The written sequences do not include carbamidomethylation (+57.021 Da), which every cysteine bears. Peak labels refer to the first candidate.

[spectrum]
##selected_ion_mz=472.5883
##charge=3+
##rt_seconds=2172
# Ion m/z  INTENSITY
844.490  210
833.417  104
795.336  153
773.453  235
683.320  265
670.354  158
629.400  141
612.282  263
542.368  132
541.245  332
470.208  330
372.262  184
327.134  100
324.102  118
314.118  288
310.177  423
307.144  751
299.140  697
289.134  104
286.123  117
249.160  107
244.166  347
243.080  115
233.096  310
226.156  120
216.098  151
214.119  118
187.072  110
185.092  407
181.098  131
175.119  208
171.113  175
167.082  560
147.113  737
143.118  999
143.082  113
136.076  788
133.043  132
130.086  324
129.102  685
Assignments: 147.113 -> y1; 244.166 -> y2; 372.262 -> y3; 542.368 -> y5; 629.400 -> y6; 773.453 -> y8; 844.490 -> y9; 171.113 -> b2; 129.102 -> y1-H2O; 130.086 -> y1-NH3; 226.156 -> y2-H2O; 143.118 -> a2; 216.098 -> internal-AGS
Candidate peptides:
1) GITNGEAGSSGIKPK [almost certain]
PTMs: none
Formula: C59H102N18O22
Mass error: +1.0 ppm
Explained intensity: 38%
Cleavages seen: 8 of 14
From protein: Autotransporter beta-domain protein (HMPREF0397_0697, D5RBW2)
Location: 1482-1496
Protein's organism: Fusobacterium nucleatum
Order taken from the database: G1-I2, T3-E6, G8-S9, G11-I12
Apparently also in the isolation window: EMAAAYCK, 2+, precursor 472.20. Ions: 307.144 -> y2; 470.208 -> y3; 541.245 -> y4; 612.282 -> y5; 683.320 -> y6

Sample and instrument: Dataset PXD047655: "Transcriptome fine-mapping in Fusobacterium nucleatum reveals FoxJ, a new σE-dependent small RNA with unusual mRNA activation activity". The origin of the sample is Fusobacterium nucleatum subsp. nucleatum ATCC 23726. Conditions of this sample: strain: ATCC 23726; material: cells; genome: NZ_CP028109.1. Cleaved with trypsin. Fragmentation: HCD; instrument: Orbitrap Fusion.